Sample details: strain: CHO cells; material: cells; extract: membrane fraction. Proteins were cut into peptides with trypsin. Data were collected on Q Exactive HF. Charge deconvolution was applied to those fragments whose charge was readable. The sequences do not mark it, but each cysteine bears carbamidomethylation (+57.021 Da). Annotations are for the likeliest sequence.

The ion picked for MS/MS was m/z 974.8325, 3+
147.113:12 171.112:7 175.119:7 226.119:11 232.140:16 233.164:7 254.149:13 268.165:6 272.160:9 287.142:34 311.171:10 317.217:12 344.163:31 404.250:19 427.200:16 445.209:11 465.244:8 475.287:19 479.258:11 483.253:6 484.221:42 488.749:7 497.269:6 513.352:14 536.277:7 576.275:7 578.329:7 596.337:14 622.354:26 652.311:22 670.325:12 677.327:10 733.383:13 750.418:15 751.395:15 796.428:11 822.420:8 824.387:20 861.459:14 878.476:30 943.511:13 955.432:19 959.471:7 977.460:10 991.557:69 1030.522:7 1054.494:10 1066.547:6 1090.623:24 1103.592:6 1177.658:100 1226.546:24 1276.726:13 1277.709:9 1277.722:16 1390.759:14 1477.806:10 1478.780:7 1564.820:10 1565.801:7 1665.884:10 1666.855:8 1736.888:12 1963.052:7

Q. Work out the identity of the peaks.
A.
mz,ion
147.113,y1
171.112,int LG
226.119,int GPA
254.149,int LGT-H2O
268.165,int PAV
272.160,int LGT
287.142,b2
317.217,y3
344.163,b3
404.250,y4
427.200,b4-H2O
445.209,b4
475.287,y5
484.221,b5-H2O
622.354,y6
652.311,b7-H2O
670.325,b7
733.383,y7-NH3
750.418,y7
822.420,b9-H2O
878.476,y8
991.557,y9
1090.623,y10
1177.658,y11
1276.726,y12
1277.722,y12 isotope
1390.759,y13
1477.806,y14
1564.820,y15
1665.884,y16

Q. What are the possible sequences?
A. (ac)-MLGTGPAVATASSATSSNVSVLQQFASGLK (very high)

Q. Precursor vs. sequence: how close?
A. Calculated m/z: 974.8341; error: -1.6 ppm.

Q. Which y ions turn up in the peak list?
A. y1, y3, y4, y5, y6, y7, y8, y9, y10, y11, y12, y13, y14, y15 and y16.

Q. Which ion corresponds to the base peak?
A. That peak, m/z 1177.658, is y11: the last 11 residues (SVLQQFASGLK), charge 1+.

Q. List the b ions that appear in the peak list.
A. b2, b3, b4 and b7.